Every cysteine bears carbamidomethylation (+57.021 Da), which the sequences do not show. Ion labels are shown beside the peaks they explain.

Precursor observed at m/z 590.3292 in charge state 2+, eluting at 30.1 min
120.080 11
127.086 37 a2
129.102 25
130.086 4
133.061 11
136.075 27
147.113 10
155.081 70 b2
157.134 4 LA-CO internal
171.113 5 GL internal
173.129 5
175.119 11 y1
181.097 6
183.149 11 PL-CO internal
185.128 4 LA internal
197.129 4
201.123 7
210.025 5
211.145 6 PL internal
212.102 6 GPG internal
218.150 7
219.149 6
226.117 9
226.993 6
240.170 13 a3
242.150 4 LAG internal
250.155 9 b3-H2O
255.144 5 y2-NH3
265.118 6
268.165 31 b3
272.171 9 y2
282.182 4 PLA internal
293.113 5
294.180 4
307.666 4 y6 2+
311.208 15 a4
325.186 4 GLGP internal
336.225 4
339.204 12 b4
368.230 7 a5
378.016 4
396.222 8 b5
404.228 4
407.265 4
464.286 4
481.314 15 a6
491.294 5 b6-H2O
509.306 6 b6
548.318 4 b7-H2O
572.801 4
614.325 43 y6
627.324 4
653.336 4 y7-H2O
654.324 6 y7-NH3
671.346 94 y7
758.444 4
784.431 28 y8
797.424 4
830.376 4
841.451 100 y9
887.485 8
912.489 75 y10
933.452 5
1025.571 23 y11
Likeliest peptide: GPLAGLGPGSTPR
Confidence: 0.99
Modifications: none | Calculated monoisotopic mass: 1178.6408 Da | Backbone bonds with an ion: 8 of 12 | Protein: Nuclear pore complex protein Nup133 (NUP133, Q8WUM0) | Organism: Homo sapiens | Observed mass: 1178.644 Da

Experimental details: Sample species: Homo sapiens. The protein sample was treated with trypsin for digestion. Instrument used: Orbitrap Exploris 480. Fragmentation used: HCD.